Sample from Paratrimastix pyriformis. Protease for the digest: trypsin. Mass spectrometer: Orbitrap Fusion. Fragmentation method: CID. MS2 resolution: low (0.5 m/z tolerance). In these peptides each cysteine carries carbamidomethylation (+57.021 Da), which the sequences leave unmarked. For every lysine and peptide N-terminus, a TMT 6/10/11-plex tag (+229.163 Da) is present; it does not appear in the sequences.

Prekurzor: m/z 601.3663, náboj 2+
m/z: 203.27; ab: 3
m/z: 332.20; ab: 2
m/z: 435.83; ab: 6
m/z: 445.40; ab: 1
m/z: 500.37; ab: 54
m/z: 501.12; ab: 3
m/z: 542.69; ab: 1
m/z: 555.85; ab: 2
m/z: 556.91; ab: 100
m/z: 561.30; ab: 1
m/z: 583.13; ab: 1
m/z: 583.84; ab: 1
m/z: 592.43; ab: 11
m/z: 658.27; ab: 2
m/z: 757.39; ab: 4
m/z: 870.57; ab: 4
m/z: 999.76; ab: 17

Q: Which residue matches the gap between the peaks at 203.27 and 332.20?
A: The observed gap, 128.93, agrees with the residue mass of glutamate (E), 129.04.

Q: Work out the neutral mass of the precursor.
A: The expression (m/z − 1.00728) × 2 evaluates to 1200.718 Da.

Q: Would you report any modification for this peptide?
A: None to report.

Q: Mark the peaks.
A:
203.27: y2
332.20: y3
592.43: precursor-H2O++
658.27: b4
757.39: b5
870.57: b6
999.76: b7

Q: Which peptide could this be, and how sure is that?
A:
1. SLVEVLELA [99%]

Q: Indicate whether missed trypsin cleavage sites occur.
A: No.